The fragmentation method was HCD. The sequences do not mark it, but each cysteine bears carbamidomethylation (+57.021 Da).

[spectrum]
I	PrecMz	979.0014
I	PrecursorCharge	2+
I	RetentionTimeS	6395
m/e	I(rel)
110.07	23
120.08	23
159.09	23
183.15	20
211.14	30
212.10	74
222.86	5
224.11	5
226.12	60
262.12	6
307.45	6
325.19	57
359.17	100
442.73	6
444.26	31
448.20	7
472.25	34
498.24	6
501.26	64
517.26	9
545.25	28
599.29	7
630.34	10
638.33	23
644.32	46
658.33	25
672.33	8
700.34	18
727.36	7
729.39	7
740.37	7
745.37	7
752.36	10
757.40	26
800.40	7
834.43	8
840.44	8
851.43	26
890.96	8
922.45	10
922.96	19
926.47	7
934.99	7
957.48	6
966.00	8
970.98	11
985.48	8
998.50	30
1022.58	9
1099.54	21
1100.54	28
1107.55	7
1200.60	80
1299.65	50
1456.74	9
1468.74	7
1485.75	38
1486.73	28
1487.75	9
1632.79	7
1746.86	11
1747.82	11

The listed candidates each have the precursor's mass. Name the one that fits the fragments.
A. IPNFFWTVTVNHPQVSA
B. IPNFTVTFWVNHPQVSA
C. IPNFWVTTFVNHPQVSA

Candidate C.

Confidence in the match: very high, 99%
Peak assignments:
H immonium 110.07
F immonium 120.08
W immonium 159.09
a2 183.15
b2 211.14
int. PN 212.10
int. PQ 226.12
int. NF 262.12
b3 325.19
int. PNF 359.17
a4 444.26
b4 472.25
y5 501.26
int. PNFW 545.25
a5 630.34
y6 638.33
int. PNFWV 644.32
b5 658.33
b6-NH3 740.37
int. PNFWVT 745.37
y7 752.36
b6 757.40
y8-NH3 834.43
b7-H2O 840.44
y8 851.43
b15^2+ 890.96
y16^2+ 922.45
y16^2+ iso1 922.96
y9 998.50
y10 1099.54
y10 iso1 1100.54
y11 1200.60
y12 1299.65
b12 1456.74
y13-NH3 1468.74
y13 1485.75
y14 1632.79
y15 1746.86